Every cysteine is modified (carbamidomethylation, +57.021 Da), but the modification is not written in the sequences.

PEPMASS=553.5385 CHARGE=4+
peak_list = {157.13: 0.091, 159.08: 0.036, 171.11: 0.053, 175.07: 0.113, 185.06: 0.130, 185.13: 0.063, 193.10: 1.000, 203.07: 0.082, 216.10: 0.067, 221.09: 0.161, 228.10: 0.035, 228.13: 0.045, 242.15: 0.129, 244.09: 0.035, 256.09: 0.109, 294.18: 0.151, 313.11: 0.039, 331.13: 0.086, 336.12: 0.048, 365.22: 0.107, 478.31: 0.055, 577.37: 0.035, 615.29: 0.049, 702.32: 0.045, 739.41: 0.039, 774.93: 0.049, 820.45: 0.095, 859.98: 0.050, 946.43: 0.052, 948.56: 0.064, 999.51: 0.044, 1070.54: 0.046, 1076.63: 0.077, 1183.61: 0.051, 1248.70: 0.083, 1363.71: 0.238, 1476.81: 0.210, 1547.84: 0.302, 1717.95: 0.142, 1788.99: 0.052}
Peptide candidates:
1. GYDSAGLAIDGDKKNEVLAFK (0.99)
Modified residues: none | Elemental formula: C98H155N25O33 | Source protein: glutamine--fructose-6-phosphate transaminase (isomerizing) (SMACR_00314, A0A8S9A5X9) | Protein's organism: Sordaria macrospora | Precursor neutral mass: 2210.125 Da
Peak annotations: 157.13 is internal LA-CO; 159.08 is internal SA; 171.11 is internal GL; 175.07 is internal DS-CO; 185.06 is internal DS-H2O; 185.13 is internal LA; 193.10 is a2+; 203.07 is internal DS; 216.10 is internal SAG; 221.09 is b2+; 242.15 is internal AGL; 244.09 is internal NE; 294.18 is y2+; 331.13 is internal DSAG; 336.12 is b3+; 365.22 is y3+; 478.31 is y4+; 577.37 is y5+; 820.45 is y7+; 948.56 is y8+; 1076.63 is y9+; 1248.70 is y11+; 1363.71 is y12+; 1476.81 is y13+; 1547.84 is y14+; 1717.95 is y16+; 1788.99 is y17+

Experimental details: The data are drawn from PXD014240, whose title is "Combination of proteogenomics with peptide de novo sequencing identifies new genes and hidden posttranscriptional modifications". In terms of species, the sample is from Sordaria macrospora. Experimental condition: strain: R19027 (wild type); genotype: wild type; genome: PRJNA391581; material: mycelium; time: 7 days; medium: BMM liquid medium; method: trypsin digestion, pH 8. Cleavage enzyme: trypsin.